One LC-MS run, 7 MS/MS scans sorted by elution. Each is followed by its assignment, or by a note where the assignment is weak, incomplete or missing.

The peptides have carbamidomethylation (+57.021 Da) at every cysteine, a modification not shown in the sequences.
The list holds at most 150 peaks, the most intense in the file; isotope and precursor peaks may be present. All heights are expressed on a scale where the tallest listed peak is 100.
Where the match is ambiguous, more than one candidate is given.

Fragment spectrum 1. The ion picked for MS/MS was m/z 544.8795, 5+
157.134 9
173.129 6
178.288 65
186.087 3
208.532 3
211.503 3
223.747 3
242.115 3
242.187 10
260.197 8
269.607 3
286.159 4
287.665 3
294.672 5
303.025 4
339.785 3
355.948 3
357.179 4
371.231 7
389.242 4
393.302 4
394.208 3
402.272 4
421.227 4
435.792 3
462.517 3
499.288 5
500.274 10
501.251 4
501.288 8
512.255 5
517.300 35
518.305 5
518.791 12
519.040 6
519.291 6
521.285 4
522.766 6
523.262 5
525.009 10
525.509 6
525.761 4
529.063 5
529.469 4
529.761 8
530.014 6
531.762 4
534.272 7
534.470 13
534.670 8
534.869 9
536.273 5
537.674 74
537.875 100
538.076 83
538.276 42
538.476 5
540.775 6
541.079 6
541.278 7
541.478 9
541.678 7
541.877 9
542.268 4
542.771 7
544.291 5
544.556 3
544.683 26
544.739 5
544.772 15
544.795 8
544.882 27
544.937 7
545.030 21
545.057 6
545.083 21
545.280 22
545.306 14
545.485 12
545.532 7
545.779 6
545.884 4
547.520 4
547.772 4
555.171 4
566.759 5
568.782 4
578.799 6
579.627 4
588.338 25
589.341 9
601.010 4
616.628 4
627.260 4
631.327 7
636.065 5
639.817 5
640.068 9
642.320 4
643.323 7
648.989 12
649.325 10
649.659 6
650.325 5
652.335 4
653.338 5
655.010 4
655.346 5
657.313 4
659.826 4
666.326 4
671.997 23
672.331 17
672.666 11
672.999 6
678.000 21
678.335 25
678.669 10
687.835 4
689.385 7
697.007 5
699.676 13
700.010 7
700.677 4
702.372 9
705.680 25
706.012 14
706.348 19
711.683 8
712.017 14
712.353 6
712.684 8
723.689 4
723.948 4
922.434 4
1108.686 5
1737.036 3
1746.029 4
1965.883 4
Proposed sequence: KHNLPHNSLN(deam)FVFHGGSGSTAQEIK (0.85)
Precursor mass error: +5.3 ppm; Taxon: Escherichia coli; Residues the ladder does not order: K1-N7, S8-L9, F13-G18, I24-K25
Assigned peaks:
* 517.300 = y4
* 544.882 = prec 5+
* 588.338 = y5
* 678.335 = b19 3+ iso1
* 678.000 = b19 3+
* 712.017 = b20 3+ iso1
* 648.989 = b18 3+
* 678.669 = b19 3+ iso2
* 500.274 = y4-NH3
* 242.187 = y2-H2O
* 649.325 = b18 3+ iso1
* 541.478 = prec-NH3 5+
* 589.341 = y5 iso1
* 541.877 = prec-NH3 5+ iso2
* 712.684 = b20 3+ iso3
* 260.197 = y2
* 711.683 = b20 3+
* 371.231 = y3-H2O
* 541.278 = prec-H2O 5+
* 689.385 = y6
* 541.678 = prec-NH3 5+ iso1
* 643.323 = b11-H2O 2+
* 649.659 = b18 3+ iso2
* 712.353 = b20 3+ iso2
* 578.799 = b10 2+
* 518.305 = y4 iso1
* 294.672 = y5 2+
* 499.288 = y4-H2O
* 389.242 = y3
* 659.826 = y13 2+
* 652.335 = b11 2+
* 521.285 = b9 2+
* 421.227 = b7 2+
* 286.159 = y5-NH3 2+

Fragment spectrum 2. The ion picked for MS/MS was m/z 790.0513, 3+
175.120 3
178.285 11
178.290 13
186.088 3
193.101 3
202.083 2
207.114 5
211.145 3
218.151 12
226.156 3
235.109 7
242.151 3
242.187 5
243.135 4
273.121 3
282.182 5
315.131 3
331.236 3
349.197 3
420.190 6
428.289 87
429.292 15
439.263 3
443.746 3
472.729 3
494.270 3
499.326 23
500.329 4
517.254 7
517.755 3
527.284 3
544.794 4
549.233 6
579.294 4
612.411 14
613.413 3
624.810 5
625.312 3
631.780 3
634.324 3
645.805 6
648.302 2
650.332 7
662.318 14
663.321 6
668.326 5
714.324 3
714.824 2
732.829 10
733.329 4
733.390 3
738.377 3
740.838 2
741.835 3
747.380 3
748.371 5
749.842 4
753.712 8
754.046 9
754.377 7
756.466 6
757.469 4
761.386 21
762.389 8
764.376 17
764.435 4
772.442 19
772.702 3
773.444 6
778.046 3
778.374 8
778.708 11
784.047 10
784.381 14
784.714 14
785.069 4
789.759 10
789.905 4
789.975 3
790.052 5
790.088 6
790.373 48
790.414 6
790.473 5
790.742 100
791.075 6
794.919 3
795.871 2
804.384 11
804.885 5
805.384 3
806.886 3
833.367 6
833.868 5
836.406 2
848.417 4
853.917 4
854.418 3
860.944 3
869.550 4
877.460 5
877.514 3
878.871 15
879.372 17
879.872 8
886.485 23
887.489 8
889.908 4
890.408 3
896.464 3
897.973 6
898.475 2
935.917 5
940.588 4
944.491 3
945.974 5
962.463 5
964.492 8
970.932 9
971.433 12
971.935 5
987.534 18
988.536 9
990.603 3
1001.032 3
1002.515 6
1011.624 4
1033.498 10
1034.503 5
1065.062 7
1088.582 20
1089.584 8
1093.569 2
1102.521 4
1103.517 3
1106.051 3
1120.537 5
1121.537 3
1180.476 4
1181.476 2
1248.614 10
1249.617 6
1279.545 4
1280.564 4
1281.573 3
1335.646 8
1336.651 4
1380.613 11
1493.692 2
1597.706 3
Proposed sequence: no confident match

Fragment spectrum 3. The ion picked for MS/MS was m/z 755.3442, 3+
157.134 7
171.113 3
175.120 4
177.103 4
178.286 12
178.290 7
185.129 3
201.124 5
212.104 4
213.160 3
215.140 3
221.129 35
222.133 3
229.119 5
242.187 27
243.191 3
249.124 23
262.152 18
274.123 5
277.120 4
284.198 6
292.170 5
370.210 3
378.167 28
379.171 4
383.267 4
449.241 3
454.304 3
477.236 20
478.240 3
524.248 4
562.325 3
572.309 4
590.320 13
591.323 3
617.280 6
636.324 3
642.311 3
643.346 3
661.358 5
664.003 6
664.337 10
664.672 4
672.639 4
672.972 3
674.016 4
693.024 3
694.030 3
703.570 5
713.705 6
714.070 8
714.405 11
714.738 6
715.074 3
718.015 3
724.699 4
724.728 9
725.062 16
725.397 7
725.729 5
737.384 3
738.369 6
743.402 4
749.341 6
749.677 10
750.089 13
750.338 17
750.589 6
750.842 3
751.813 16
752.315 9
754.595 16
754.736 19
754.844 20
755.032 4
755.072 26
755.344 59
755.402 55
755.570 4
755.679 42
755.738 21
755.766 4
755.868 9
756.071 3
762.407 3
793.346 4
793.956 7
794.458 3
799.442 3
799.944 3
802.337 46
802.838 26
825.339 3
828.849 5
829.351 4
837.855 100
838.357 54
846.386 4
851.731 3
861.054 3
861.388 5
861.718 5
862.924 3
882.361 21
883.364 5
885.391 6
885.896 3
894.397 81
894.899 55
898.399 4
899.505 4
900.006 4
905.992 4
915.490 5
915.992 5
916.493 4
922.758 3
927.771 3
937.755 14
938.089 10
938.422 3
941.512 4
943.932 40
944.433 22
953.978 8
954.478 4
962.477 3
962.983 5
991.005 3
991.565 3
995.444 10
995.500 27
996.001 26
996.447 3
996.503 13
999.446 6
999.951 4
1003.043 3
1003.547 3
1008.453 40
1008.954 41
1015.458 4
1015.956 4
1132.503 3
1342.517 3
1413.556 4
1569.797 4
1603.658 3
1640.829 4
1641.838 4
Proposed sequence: TFEVLATN(-nh3)GDTHLGGEDFDSR (0.70)
Assigned peaks:
* 837.855 = y16 2+
* 894.397 = y17 2+
* 755.344 = prec 3+
* 894.899 = y17 2+ iso1
* 838.357 = y16 2+ iso1
* 802.337 = y15 2+
* 755.679 = prec 3+ iso1
* 1008.954 = y19 2+ iso1
* 1008.453 = y19 2+
* 943.932 = y18 2+
* 221.129 = a2
* 378.167 = b3
* 802.838 = y15 2+ iso1
* 249.124 = b2
* 944.433 = y18 2+ iso1
* 882.361 = y8
* 477.236 = b4
* 262.152 = y2
* 751.813 = y14 2+
* 590.320 = b5
* 995.444 = y9
* 749.677 = prec-H2O 3+ iso1
* 752.315 = y14 2+ iso1
* 157.134 = internal LA-CO
* 749.341 = prec-H2O 3+
* 999.446 = y19-H2O 2+
* 885.391 = y17-H2O 2+
* 617.280 = y11 2+
* 284.198 = internal VLA
* 828.849 = y16-H2O 2+
* 201.124 = internal EV-CO
* 661.358 = b6
* 883.364 = y8 iso1
* 229.119 = internal EV
* 175.120 = y1
* 524.248 = y4
* 572.309 = b5-H2O
* 999.951 = y19-H2O 2+ iso1
* 379.171 = b3 iso1
* 672.639 = y19 3+
* 829.351 = y16-H2O 2+ iso1
* 277.120 = internal FE
* 996.447 = y9 iso1
* 825.339 = y7
* 885.896 = y17-H2O 2+ iso1
* 643.346 = b6-H2O
* 213.160 = internal VL
* 591.323 = b5 iso1
* 672.972 = y19 3+ iso1
* 1603.658 = y15
* 449.241 = a4
* 562.325 = a5
* 222.133 = a2 iso1
* 478.240 = b4 iso1
* 171.113 = internal LG
* 762.407 = b7
* 185.129 = internal LA

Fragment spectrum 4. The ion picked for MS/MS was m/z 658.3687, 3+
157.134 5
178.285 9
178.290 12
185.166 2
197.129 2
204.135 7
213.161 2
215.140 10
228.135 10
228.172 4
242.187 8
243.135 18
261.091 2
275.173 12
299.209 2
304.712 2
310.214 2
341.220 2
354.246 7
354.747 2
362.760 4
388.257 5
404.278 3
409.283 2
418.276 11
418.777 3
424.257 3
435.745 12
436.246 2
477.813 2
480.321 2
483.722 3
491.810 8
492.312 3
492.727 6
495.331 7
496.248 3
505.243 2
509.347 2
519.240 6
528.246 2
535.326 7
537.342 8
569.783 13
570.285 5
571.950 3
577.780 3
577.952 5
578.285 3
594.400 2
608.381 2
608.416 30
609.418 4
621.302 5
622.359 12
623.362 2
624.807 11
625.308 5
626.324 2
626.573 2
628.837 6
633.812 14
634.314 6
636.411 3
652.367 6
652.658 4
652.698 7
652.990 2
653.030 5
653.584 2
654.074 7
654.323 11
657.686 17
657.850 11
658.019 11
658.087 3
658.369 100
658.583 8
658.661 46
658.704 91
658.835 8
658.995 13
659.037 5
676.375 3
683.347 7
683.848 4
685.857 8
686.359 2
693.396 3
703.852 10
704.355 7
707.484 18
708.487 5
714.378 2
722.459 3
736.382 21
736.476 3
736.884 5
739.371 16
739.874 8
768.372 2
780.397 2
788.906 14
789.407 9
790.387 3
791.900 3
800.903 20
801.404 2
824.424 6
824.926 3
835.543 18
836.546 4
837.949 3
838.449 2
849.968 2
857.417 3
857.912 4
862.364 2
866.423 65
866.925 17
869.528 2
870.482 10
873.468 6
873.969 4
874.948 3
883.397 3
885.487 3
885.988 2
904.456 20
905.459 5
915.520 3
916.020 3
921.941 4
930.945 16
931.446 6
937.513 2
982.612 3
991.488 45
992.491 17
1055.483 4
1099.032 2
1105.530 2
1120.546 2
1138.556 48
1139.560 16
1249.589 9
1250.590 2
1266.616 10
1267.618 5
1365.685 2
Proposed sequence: VKAPVIVQFSN(-nh3)GGASFIAGK (0.70)
Assigned peaks:
* 658.369 = prec 3+
* 658.704 = prec 3+ iso1
* 1138.556 = y12
* 991.488 = y11
* 608.416 = b6
* 904.456 = y10
* 707.484 = b7
* 835.543 = b8
* 992.491 = y11 iso1
* 1139.560 = y12 iso1
* 633.812 = y13 2+
* 569.783 = y12 2+
* 622.359 = y6
* 275.173 = y3
* 624.807 = y13-H2O 2+
* 418.276 = b8 2+
* 228.135 = internal VQ
* 1266.616 = y13
* 1249.589 = y13-NH3
* 491.810 = b9 2+
* 537.342 = internal PVIVQ
* 535.326 = y5
* 652.698 = prec-H2O 3+ iso1
* 683.347 = y14 2+
* 495.331 = b5
* 204.135 = y2
* 354.246 = b7 2+
* 634.314 = y13 2+ iso1
* 873.468 = y18 2+
* 652.367 = prec-H2O 3+
* 625.308 = y13-H2O 2+ iso1
* 659.037 = prec 3+ iso2
* 708.487 = b7 iso1
* 388.257 = y4
* 905.459 = y10 iso1
* 570.285 = y12 2+ iso1
* 1267.618 = y13 iso1
* 653.030 = prec-H2O 3+ iso2
* 228.172 = b2
* 873.969 = y18 2+ iso1
* 683.848 = y14 2+ iso1
* 836.546 = b8 iso1
* 609.418 = b6 iso1
* 418.777 = b8 2+ iso1
* 492.312 = b9 2+ iso1
* 496.248 = y11 2+
* 837.949 = y17 2+
* 693.396 = y7
* 885.487 = b18 2+
* 982.612 = b9
* 676.375 = b14 2+
* 299.209 = b3
* 1365.685 = y14
* 1250.590 = y13-NH3 iso1
* 354.747 = b7 2+ iso1
* 937.513 = y19 2+
* 838.449 = y17 2+ iso1
* 885.988 = b18 2+ iso1
* 185.166 = internal VI-CO
* 1120.546 = y12-H2O
* 310.214 = internal PVI
* 304.712 = b6 2+
* 213.161 = internal VI
* 197.129 = internal PV
* 623.362 = y6 iso1
* 409.283 = internal PVIV
* 849.968 = b17 2+
* 341.220 = internal IVQ

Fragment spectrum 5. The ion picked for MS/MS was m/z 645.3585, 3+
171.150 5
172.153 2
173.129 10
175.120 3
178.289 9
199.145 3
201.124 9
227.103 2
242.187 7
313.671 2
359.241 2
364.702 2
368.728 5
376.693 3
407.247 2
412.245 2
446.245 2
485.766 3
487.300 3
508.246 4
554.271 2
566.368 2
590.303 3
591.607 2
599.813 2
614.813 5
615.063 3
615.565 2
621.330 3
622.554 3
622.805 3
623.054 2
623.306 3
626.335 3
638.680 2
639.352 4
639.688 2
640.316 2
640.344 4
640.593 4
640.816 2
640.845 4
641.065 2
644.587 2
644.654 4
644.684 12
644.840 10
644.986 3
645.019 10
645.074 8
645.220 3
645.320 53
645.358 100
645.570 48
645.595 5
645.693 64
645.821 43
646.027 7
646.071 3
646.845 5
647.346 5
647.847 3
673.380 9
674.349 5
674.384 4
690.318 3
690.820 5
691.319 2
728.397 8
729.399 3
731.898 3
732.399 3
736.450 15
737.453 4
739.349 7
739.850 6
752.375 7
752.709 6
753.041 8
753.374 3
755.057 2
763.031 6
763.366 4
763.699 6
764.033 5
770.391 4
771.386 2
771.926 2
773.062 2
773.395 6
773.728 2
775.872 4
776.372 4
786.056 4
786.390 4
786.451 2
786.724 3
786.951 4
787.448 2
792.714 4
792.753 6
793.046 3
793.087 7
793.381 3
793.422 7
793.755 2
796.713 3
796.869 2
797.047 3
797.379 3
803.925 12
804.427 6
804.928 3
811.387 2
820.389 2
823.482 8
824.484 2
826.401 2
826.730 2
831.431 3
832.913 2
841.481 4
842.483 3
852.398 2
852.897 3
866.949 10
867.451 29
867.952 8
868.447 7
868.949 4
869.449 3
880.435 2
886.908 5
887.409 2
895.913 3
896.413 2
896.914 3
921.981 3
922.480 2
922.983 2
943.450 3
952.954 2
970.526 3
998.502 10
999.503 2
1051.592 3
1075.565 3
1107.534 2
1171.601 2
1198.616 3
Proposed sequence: M(ox)AALIQS(-h2o)GLDLSPIITHR (0.30)
Assigned peaks:
* 645.358 = prec 3+
* 645.693 = prec 3+ iso1
* 736.450 = y6
* 998.502 = b10
* 823.482 = y7
* 646.027 = prec 3+ iso2
* 752.375 = b8-H2O
* 368.728 = y6 2+
* 639.352 = prec-H2O 3+
* 770.391 = b8
* 737.453 = y6 iso1
* 1051.592 = y9
* 175.120 = y1
* 1198.616 = b12
* 626.335 = b6-H2O
* 753.374 = b8-H2O iso1
* 412.245 = y7 2+
* 824.484 = y7 iso1
* 999.503 = b10 iso1
* 639.688 = prec-H2O 3+ iso1

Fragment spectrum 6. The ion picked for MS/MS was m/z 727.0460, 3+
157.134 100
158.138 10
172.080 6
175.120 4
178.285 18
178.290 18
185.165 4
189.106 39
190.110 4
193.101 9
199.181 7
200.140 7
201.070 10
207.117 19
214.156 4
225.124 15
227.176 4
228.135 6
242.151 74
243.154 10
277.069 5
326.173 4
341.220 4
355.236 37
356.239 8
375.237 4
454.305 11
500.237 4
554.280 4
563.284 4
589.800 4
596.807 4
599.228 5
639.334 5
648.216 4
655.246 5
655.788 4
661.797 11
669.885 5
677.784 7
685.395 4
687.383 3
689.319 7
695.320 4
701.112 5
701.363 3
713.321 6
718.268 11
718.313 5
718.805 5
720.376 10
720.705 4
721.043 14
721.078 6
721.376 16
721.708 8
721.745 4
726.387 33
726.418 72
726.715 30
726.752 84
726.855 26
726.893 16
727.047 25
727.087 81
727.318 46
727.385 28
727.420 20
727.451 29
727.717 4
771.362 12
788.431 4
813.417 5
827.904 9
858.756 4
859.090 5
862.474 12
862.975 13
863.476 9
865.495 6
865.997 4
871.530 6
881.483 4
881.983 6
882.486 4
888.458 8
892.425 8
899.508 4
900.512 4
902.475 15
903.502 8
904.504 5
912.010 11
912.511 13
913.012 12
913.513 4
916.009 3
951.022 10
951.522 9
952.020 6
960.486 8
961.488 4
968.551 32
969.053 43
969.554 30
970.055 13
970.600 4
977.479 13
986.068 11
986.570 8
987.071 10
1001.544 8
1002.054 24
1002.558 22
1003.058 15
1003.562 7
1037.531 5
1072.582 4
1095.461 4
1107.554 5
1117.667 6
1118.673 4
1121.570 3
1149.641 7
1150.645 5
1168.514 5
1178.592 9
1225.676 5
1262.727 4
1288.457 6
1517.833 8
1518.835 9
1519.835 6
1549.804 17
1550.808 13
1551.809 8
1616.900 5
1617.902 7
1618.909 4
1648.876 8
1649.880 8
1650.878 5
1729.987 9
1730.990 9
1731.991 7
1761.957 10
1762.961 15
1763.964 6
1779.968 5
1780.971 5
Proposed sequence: unassigned

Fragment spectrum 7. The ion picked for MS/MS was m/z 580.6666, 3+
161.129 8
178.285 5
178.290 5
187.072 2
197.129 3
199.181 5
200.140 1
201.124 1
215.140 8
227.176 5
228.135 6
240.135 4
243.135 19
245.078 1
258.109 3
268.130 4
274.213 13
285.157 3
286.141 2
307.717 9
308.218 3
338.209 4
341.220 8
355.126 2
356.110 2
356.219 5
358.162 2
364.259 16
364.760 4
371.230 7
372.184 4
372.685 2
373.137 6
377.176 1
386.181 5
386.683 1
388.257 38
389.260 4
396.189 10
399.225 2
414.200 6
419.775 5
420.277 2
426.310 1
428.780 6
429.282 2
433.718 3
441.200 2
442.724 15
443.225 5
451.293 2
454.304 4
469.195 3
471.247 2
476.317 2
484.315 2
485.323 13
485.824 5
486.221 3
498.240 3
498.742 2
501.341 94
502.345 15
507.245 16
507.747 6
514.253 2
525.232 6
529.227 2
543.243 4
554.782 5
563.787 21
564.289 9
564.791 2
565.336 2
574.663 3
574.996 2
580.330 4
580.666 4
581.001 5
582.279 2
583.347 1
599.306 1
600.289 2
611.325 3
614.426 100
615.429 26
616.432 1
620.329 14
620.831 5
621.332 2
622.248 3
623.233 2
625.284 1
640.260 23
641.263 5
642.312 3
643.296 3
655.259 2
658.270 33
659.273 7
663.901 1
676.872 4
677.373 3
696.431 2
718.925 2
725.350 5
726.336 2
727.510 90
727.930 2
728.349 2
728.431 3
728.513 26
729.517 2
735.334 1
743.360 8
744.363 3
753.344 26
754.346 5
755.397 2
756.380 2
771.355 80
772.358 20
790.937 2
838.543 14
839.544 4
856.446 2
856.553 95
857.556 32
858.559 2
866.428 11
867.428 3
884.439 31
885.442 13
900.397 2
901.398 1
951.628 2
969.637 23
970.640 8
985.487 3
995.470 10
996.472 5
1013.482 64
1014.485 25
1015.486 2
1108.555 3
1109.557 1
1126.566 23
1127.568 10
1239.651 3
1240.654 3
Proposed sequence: no confident match

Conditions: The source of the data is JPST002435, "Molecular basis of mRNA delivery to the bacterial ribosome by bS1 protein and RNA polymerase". Sample from Escherichia coli. Experimental condition: fraction: peptide SEC fraction 8. Proteolysis: trypsin. The spectra come from Orbitrap Fusion Lumos, and fragmentation was by HCD.